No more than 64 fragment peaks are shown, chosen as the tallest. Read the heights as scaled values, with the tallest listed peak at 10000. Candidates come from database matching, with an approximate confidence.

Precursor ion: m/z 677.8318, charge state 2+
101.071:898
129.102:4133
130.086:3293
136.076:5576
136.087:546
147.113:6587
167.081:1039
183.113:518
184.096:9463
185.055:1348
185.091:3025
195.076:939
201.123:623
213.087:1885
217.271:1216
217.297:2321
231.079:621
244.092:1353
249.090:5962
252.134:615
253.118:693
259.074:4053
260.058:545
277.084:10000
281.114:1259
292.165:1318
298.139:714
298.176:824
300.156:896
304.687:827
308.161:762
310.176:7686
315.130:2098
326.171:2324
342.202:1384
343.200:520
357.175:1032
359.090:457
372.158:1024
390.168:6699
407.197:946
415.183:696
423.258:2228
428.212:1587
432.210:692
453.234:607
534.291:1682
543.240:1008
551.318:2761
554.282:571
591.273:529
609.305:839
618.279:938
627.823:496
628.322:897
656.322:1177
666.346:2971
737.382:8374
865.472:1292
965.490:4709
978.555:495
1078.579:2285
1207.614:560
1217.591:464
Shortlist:
- M(+15.99)ELK(+100.02)ADQLYK (0.99)
Molecular formula: C59H95N13O21S
Calculated mass: 1353.6486 Da
Precursor error: +0.3 ppm
Intensity explained: 73%
Backbone bonds with an ion: 9 of 9
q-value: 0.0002
Measured neutral mass: 1353.649 Da
Order not shown by the fragments: none
Peak identities:
101.071:898 immonium Q
129.102:4133 y1-H2O
130.086:3293 y1-NH3
136.076:5576 immonium Y
136.087:546 none
147.113:6587 y1
167.081:1039 none
183.113:518 none
184.096:9463 none
185.055:1348 none
185.091:3025 none
195.076:939 none
201.123:623 none
213.087:1885 b2-CH4SO
217.271:1216 none
217.297:2321 none
231.079:621 none
244.092:1353 internal-DQ
249.090:5962 a2
252.134:615 none
253.118:693 none
259.074:4053 b2-H2O
260.058:545 none
277.084:10000 b2
281.114:1259 none
292.165:1318 y2-H2O
298.139:714 none
298.176:824 none
300.156:896 internal-K(+100.02)A
304.687:827 none
308.161:762 none
310.176:7686 y2
315.130:2098 internal-ADQ
326.171:2324 b3-CH4SO
342.202:1384 internal-LK(+100.02)
343.200:520 none
357.175:1032 internal-DQL
359.090:457 none
372.158:1024 b3-H2O
390.168:6699 b3
407.197:946 none
415.183:696 internal-K(+100.02)AD
423.258:2228 y3
428.212:1587 internal-ADQL
432.210:692 none
453.234:607 none
534.291:1682 y4-NH3
543.240:1008 internal-K(+100.02)ADQ
551.318:2761 y4
554.282:571 b4-CH4SO
591.273:529 none
609.305:839 none
618.279:938 b4
627.823:496 none
628.322:897 none
656.322:1177 none
666.346:2971 y5
737.382:8374 y6
865.472:1292 none
965.490:4709 y7
978.555:495 none
1078.579:2285 y8
1207.614:560 y9
1217.591:464 none

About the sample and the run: Derived from Mus musculus. Brain tissue lysed in urea buffer with nicotinamide and trichostatin A, trypsin-digested, succinyllysine peptides enriched with antibody beads, C18 ZipTip desalting; EASY-nLC 1200 reverse-phase gradient, Q Exactive HF(-X) data-dependent HCD, label-free quantification. Sample conditions: strain: C57BL/6; material: brain tissue; treatment: sham (saline injection); time: 3 days after surgery; extract: succinyllysine-enriched peptides. The proteins underwent trypsin digestion. Acquisition details: instrument Q Exactive HF, fragmentation HCD.